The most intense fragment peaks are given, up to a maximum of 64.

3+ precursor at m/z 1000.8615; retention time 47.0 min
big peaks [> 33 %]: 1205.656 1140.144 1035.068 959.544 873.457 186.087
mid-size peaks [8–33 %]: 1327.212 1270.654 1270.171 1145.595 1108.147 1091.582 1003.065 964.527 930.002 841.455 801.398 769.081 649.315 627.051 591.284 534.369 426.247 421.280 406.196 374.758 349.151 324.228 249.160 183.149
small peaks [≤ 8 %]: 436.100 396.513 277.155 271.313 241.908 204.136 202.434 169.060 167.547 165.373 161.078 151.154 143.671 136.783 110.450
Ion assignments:
* 426.247 = y4
* 959.544 = y10
* 1145.595 = y12 +GE
* 873.457 = y17^2+
* 930.002 = y18^2+ +L
* 1035.068 = y20^2+ +PL
* 1140.144 = y22^2+ +PL
* 1205.656 = y23^2+ +M
* 1270.171 = y24^2+ +E
* 186.087 = b2 +GQ
* 349.151 = b3 +Y
* 591.284 = b5 +LE
* 841.455 = y17-64^2+
* 1003.065 = y20-64^2+
* 169.060 = b2-17
* 249.160 = internal YL-28
* 277.155 = internal YL
* 324.228 = internal LPL
* 406.196 = internal YLE
* 421.280 = internal PLPL
* 534.369 = internal PLPLL
Likeliest peptide: GQYLEMPLPLLPM(ox)DLKGEPGPPGKPGPR
Confidence: high
Modified residues: oxidation on M13
Formula: C136H218N34O38S2
Monoisotopic mass: 2999.5613 Da
Intensity explained: 72%
Protein: Collagen alpha-2(VIII) chain (COL8A2, P25067)
Species: Homo sapiens
Precursor neutral mass: 2999.563 Da

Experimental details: Sample organism: Homo sapiens. The peptides result from digestion with trypsin. These are HCD spectra.